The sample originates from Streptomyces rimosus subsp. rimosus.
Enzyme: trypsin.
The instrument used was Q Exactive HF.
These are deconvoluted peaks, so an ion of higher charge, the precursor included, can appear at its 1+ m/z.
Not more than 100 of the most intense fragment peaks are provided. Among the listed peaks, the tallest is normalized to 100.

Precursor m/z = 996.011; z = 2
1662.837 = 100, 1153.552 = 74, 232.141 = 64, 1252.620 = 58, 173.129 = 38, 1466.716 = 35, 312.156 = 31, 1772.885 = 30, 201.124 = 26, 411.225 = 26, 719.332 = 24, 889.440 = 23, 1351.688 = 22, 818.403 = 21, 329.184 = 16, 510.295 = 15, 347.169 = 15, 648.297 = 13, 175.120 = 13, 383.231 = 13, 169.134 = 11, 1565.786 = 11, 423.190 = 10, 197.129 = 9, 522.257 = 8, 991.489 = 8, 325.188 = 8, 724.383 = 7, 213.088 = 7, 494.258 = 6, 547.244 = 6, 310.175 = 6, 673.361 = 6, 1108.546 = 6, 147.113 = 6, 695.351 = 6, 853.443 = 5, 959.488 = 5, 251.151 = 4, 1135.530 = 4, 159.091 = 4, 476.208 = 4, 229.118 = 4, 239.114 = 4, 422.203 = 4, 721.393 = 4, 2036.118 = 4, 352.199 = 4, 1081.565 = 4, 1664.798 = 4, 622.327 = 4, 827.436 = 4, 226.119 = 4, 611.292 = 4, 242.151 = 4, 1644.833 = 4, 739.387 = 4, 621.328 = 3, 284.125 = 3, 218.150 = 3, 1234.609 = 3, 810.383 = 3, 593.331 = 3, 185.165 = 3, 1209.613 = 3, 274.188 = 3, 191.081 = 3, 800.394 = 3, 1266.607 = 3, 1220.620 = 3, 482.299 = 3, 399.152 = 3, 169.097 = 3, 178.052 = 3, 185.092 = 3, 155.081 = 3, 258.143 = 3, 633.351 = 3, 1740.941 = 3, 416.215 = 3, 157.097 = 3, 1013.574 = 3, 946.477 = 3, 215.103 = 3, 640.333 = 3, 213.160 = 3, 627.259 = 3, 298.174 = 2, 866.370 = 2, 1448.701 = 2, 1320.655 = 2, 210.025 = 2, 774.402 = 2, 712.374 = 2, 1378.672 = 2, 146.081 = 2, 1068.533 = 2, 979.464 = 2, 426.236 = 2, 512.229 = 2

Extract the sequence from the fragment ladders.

With a charge of 2+, the precursor at m/z 996.011 amounts to 1990.007 Da as a neutral molecule.

Series: y; read from: C-terminus; start: water plus a proton (19.018):
y1 175.120: +156.102 = R
y2 232.141: +57.021 = G
y3 347.169: +115.028 = tentatively D
y4 476.208: +129.039 = E
y5 547.244: +71.036 = A
y6 648.297: +101.053 = T
y7 719.332: +71.035 = A
y8 818.403: +99.071 = V
y9 889.440: +71.037 = A
y11 1153.552: +264.112 = perhaps T + Y (order unknown)
y12 1252.620: +99.068 = V
y13 1351.688: +99.068 = V
y14 1466.716: +115.028 = D
y15 1565.786: +99.070 = V
y16 1662.837: +97.051 = P
From the last y ion to the intact peptide (MH+): 328.18 = unidentified residues

b series from the N-terminal end, starting value H+ (1.007):
b2 201.124: +200.117 = perhaps L/I + S, or T + V (order unknown)
b3 329.184: +128.060 = Q
b4 426.236: +97.052 = P
b6 640.333: +214.097 = perhaps D + V (order unknown)

Partial sequence: <gap 200.117>QPVDVV<gap 264.112>AVATAE<gap 115.028>GR.

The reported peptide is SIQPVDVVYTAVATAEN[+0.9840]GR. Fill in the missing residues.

SI weighs 200.116, for the gap of 200.117.
YT weighs 264.111, for the gap of 264.112.
N[+0.9840] weighs 115.027, for the gap of 115.028.
The peptide's calculated mass is 1990.001 Da.

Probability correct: 0.99
Ion assignments:
175.120 y1 +R
232.141 y2 +G
347.169 y3 +N[+0.9840]
476.208 y4 +E
547.244 y5 +A
648.297 y6 +T
719.332 y7 +A
818.403 y8 +V
889.440 y9 +A
1153.552 y11 +YT
1252.620 y12 +V
1351.688 y13 +V
1466.716 y14 +D
1565.786 y15 +V
1662.837 y16 +P
201.124 b2 +SI
329.184 b3 +Q
426.236 b4 +P
640.333 b6 +VD
800.394 y8-H2O
1234.609 y12-H2O
1448.701 y14-H2O
1772.885 y17-H2O
312.156 b3-NH3
622.327 b6-H2O
721.393 b7-H2O
173.129 a2
169.134 PV-CO internal
197.129 PV internal
215.103 VD internal
226.119 QP internal
242.151 IQ internal
325.188 QPV internal
411.225 PVDV internal
510.295 PVDVV internal
673.361 PVDVVY internal